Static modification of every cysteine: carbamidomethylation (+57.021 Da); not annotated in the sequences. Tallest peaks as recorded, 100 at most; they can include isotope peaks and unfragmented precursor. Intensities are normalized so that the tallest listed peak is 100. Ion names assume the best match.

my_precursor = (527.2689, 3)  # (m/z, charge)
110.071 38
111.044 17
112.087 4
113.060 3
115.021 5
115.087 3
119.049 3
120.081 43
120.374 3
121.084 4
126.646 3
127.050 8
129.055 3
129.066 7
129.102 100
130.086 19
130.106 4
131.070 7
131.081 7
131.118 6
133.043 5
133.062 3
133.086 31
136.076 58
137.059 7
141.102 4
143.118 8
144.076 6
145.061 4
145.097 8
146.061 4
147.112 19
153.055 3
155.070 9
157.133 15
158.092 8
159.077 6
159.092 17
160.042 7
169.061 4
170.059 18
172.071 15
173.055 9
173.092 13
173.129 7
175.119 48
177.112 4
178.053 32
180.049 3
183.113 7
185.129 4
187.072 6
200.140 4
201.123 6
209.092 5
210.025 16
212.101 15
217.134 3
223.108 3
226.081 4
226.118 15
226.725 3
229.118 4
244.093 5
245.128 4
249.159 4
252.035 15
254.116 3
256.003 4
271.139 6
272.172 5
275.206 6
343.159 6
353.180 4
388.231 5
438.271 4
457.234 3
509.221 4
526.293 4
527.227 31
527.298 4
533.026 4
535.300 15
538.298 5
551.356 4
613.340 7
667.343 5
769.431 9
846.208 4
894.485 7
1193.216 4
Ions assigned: 147.112: y1 +K | 275.206: y2 +K | 438.271: y3 +Y | 551.356: y4 +L | 894.485: y7 +VED | 172.071: b2 +NG | 271.139: b3 +V | 129.102: y1-H2O | 130.086: y1-NH3 | 254.116: b3-NH3 | 144.076: a2 | 136.076: Imm-Y | 130.106: y1-H2O iso1
Peptide: NGVTADQVEDLYKK (confidence 0.99)
Mods: none
Calculated mass: 1578.7890 Da
Precursor mass error: -2.6 ppm
Intensity explained: 27%
Cleavages seen: 7 of 13
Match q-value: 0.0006
Neutral mass: 1578.785 Da
Order not shown by the fragments: N1-G2, T4-Q7, V8-D10

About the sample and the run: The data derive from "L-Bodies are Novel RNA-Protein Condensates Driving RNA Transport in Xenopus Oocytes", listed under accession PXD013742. The sample was prepared from Xenopus laevis. Sample conditions: material: oocyte lysate, cross-linked, size-exclusion void-volume fractions; time: stage II oocyte. The digest was prepared with trypsin. Run on Q Exactive.